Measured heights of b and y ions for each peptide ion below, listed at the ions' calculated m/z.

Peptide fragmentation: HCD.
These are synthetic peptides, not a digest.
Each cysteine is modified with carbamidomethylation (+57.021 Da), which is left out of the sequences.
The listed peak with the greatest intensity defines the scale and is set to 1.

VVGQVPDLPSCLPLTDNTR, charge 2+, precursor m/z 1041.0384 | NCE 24
199.144, 0.056 <b2>
384.224, 0.311 <b4>
390.210, 0.034 <y3>
483.293, 0.294 <b5>
505.237, 0.037 <y4>
695.372, 0.040 <b7>
799.896, 0.293 <y14++>
808.456, 0.182 <b8>
816.421, 0.193 <y7>
849.430, 0.160 <y15++>
941.970, 0.134 <y17++>
1265.656, 0.037 <b12>
1273.620, 0.492 <y11>
1386.705, 0.070 <y12>
1501.732, 0.049 <y13>
1598.784, 1.000 <y14>
1697.853, 0.084 <y15>

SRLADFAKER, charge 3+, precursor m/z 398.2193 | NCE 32
175.119, 0.684 <y1>
244.140, 0.073 <b2>
252.150, 0.075 <y4++>
304.162, 0.242 <y2>
325.685, 0.138 <y5++>
357.224, 0.062 <b3>
428.262, 0.101 <b4>
432.257, 0.479 <y3>
503.294, 0.478 <y4>
543.289, 1.000 <b5>
650.362, 0.077 <y5>
690.357, 0.184 <b6>
761.394, 0.059 <b7>
765.389, 0.033 <y6>

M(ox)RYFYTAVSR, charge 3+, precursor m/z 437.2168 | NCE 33
175.119, 0.557 <y1>
262.151, 0.337 <y2>
304.144, 0.109 <b2>
361.219, 0.670 <y3>
432.257, 1.000 <y4>
467.207, 0.275 <b3>
533.304, 0.797 <y5>
614.276, 0.759 <b4>
696.367, 0.114 <y6>
777.339, 0.222 <b5>

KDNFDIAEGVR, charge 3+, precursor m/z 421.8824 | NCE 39
175.119, 1.000 <y1>
244.129, 0.052 <b2>
274.187, 0.048 <y2>
331.209, 0.614 <y3>
358.172, 0.086 <b3>
460.251, 0.490 <y4>
505.241, 0.046 <b4>
531.289, 0.470 <y5>
620.267, 0.432 <b5>
733.352, 0.055 <b6>

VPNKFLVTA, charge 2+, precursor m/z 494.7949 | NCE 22
191.103, 0.340 <y2>
197.128, 0.050 <b2>
290.171, 0.032 <y3>
311.171, 0.007 <b3>
350.213, 0.012 <b6++>
396.734, 0.005 <y7++>
399.747, 0.049 <b7++>
403.255, 0.004 <y4>
439.266, 0.013 <b4>
445.261, 1.000 <y8++>
450.271, 0.201 <b8++>
550.324, 0.005 <y5>
586.335, 0.014 <b5>
678.419, 0.015 <y6>
699.419, 0.095 <b6>
792.461, 0.107 <y7>
798.487, 0.325 <b7>
889.514, 0.107 <y8>
899.535, 0.022 <b8>

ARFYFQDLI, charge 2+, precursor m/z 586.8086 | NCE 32
132.102, 0.116 <y1>
228.146, 0.037 <b2>
245.186, 0.077 <y2>
343.176, 0.009 <b5++>
360.213, 0.010 <y3>
375.214, 0.024 <b3>
407.206, 0.019 <b6++>
464.719, 0.029 <b7++>
521.261, 0.013 <b8++>
538.277, 0.179 <b4>
685.346, 0.193 <b5>
813.404, 0.094 <b6>
928.431, 1.000 <b7>
1041.515, 0.093 <b8>